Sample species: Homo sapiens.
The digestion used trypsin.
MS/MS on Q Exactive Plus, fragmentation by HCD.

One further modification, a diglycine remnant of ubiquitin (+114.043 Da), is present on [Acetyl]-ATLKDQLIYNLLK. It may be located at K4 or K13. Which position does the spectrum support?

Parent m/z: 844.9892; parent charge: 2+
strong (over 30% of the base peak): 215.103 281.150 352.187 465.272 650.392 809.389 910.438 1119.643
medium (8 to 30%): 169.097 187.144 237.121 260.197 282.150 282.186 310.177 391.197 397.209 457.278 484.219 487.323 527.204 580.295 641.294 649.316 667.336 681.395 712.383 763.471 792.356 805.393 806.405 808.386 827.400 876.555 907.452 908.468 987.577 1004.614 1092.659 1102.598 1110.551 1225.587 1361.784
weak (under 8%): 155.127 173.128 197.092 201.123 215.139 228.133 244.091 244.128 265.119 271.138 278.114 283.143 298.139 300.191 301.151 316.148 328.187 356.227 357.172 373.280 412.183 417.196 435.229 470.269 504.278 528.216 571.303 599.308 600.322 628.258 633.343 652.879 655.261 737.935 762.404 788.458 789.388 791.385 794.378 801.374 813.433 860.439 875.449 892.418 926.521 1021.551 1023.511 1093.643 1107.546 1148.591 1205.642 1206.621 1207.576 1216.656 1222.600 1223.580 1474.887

Localized to K4: [Acetyl]-ATLK[GG]DQLIYNLLK. K4 accounts for y5 at 650.392, y8 at 1004.614 and y9 at 1119.643, which K13 cannot do.

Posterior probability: 0.99
Assigned peaks: 260.197 (y2) | 373.280 (y3) | 487.323 (y4) | 650.392 (y5) | 763.471 (y6) | 876.555 (y7) | 1004.614 (y8) | 1119.643 (y9) | 1361.784 (y10) | 681.395 (y10^2+) | 737.935 (y11^2+) | 788.458 (y12^2+) | 215.103 (b2) | 328.187 (b3) | 987.577 (y8-NH3) | 197.092 (b2-H2O) | 310.177 (b3-H2O) | 667.336 (b5-H2O) | 300.191 (a3) | 391.197 (internal IYN) | 457.278 (internal TLK[GG])